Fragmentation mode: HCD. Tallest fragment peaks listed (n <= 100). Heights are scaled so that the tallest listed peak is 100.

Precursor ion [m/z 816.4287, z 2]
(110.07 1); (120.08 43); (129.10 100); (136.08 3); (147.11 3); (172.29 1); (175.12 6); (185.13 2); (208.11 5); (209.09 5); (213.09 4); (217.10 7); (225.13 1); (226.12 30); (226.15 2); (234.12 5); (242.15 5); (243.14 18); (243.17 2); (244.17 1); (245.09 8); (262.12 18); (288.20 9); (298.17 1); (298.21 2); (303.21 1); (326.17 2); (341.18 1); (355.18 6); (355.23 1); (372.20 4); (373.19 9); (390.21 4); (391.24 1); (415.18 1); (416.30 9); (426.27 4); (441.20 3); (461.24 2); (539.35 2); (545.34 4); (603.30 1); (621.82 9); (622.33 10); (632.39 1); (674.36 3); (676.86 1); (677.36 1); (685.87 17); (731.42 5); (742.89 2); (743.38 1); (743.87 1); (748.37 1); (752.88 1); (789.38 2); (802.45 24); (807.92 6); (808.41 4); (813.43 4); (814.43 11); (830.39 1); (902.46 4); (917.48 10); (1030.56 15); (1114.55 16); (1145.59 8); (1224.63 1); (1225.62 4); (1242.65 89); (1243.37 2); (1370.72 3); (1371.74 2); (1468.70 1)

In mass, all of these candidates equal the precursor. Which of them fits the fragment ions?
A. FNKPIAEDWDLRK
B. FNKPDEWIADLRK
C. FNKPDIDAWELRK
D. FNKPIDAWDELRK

Chosen: C (FNKPDIDAWELRK). Counting the matched b and y ions gives 12 for A, 13 for B, 18 for C and 14 for D.

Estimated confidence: 0.99
Identified fragments:
| m/z | ion |
|---|---|
| 120.08 | immonium F |
| 129.10 | y1-H2O |
| 147.11 | y1 |
| 213.09 | int PD |
| 226.15 | int KP |
| 234.12 | a2 |
| 243.14 | int NK |
| 245.09 | b2-NH3 |
| 262.12 | b2 |
| 303.21 | y2 |
| 326.17 | int PDI |
| 341.18 | int KPD |
| 372.20 | b3-H2O |
| 373.19 | b3-NH3 |
| 390.21 | b3 |
| 415.18 | int DIDA |
| 416.30 | y3 |
| 545.34 | y4 |
| 621.82 | y10^2+ |
| 622.33 | y10^2+ M+1 |
| 676.86 | y11-H2O^2+ |
| 677.36 | y11-NH3^2+ |
| 685.87 | y11^2+ |
| 731.42 | y5 |
| 742.89 | y12^2+ |
| 743.38 | b12^2+ |
| 802.45 | y6 |
| 807.92 | precursor-NH3^2+ |
| 830.39 | b7 |
| 917.48 | y7 |
| 1030.56 | y8 |
| 1145.59 | y9 |
| 1224.63 | y10-H2O |
| 1225.62 | y10-NH3 |
| 1242.65 | y10 |
| 1370.72 | y11 |
| 1468.70 | b12-NH3 |